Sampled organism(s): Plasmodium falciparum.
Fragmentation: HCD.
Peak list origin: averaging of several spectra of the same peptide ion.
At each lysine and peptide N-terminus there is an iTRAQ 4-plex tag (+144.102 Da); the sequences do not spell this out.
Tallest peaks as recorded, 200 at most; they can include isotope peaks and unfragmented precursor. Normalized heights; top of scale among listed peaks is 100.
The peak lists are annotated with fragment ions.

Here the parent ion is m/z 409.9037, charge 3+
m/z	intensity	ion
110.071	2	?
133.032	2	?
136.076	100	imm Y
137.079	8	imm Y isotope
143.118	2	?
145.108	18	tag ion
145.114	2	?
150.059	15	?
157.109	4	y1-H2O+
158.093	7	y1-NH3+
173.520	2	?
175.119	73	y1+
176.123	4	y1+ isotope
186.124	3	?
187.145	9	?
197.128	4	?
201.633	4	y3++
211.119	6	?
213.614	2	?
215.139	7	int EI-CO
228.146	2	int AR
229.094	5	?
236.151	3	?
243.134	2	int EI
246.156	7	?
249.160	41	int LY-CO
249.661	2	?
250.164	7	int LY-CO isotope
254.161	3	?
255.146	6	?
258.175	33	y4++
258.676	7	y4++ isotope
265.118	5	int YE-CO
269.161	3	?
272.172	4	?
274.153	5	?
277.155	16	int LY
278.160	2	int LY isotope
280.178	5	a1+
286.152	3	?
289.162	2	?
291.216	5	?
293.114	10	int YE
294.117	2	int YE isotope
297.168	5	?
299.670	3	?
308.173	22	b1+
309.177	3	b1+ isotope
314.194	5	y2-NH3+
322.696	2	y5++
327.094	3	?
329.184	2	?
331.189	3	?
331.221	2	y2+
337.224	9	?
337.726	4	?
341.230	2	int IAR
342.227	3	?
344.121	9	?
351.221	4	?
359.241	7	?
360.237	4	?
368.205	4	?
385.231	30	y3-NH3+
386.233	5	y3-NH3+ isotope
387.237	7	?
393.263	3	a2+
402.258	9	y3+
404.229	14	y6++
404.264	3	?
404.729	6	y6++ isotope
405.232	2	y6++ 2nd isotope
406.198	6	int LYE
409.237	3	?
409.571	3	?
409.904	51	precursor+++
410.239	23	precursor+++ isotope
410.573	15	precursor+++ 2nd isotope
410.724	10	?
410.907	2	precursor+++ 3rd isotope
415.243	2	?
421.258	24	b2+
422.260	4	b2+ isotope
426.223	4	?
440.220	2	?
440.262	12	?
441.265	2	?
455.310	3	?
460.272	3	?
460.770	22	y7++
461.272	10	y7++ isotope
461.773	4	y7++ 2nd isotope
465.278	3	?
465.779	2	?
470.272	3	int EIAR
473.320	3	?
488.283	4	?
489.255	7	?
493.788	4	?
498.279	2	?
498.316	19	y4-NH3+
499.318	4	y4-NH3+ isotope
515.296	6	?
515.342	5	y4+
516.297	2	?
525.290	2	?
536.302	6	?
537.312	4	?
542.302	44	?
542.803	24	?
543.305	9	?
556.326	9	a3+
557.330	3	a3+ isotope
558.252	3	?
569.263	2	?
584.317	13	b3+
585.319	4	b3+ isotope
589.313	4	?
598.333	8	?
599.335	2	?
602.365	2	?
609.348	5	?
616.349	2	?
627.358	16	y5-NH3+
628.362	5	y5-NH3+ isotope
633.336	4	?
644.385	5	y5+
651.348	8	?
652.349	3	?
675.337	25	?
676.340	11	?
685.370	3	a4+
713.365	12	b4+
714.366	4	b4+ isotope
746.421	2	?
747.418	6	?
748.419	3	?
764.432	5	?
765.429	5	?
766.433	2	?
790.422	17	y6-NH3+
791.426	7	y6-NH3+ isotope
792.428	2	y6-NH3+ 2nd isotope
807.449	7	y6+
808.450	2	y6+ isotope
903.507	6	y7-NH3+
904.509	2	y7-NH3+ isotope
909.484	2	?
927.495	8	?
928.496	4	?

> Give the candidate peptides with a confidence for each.
1. YLYEIARR - 0.99

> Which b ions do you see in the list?
b1, b2, b3 and b4.

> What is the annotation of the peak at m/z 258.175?
The ion observed at m/z 258.175 is y4++. It represents the last 4 residues (IARR), charge 2+.